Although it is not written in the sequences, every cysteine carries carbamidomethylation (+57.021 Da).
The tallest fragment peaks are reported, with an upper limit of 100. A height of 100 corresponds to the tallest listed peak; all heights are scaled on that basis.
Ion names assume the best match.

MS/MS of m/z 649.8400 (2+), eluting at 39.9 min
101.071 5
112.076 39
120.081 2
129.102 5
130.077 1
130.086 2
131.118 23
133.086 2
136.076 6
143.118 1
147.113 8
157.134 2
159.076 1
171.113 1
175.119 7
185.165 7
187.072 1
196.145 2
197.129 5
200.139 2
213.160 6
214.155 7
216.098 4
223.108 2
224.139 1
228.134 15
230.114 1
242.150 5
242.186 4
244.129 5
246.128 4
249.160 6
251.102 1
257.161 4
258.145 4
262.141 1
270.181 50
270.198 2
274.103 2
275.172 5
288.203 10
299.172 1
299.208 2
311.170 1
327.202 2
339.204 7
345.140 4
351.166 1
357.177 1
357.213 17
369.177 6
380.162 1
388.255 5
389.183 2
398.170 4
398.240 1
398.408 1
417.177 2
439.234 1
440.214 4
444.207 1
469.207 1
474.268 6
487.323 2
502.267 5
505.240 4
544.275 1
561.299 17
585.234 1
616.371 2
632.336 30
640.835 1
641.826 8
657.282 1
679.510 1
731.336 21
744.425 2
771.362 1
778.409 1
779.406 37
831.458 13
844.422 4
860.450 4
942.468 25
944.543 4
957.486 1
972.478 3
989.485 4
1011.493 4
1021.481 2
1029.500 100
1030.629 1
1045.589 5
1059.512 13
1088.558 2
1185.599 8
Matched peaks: y9 at 1029.500, b2 at 270.181, y7 at 779.406, y6 at 632.336, y8 at 942.468, y5 at 561.299, b3 at 357.213, y2 at 288.203, y10 at 1185.599, y1 at 175.119, b3-H2O at 339.204, Imm-Y at 136.076, y4 at 474.268, int K[Formyl]S at 244.129, b4-H2O at 502.267, int ASG at 216.098, int ASGE at 345.140, a2 at 242.186, int SYF at 398.170, int SY-CO at 223.108, int SGE at 274.103, Imm-F at 120.081, prec-H2O 2+ at 640.835, int GE at 187.072, int SY at 251.102, int SYF-H2O at 380.162, int AS at 159.076, y5-NH3 at 544.275, int SYFA at 469.207
Putative IDs:
1) LK[Formyl]SYFASGELR (0.80)
2) [Formyl]-LKSYFASGELR (0.10)
Protein's organism: Synechocystis sp.; Measured neutral mass: 1297.665 Da

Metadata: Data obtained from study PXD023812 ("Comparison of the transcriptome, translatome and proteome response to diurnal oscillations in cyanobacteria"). In terms of species, the sample is from Synechocystis sp. PCC 6803 substr. GT-I. Recorded for this sample: strain: PCC 6803 substrain GT-I; material: cells; medium: BG-11; setting: turbidostat photobioreactor, artificial day-night light regime, 7% CO2. Proteins were cut into peptides with trypsin. Instrument: Q Exactive HF (fragmentation by HCD).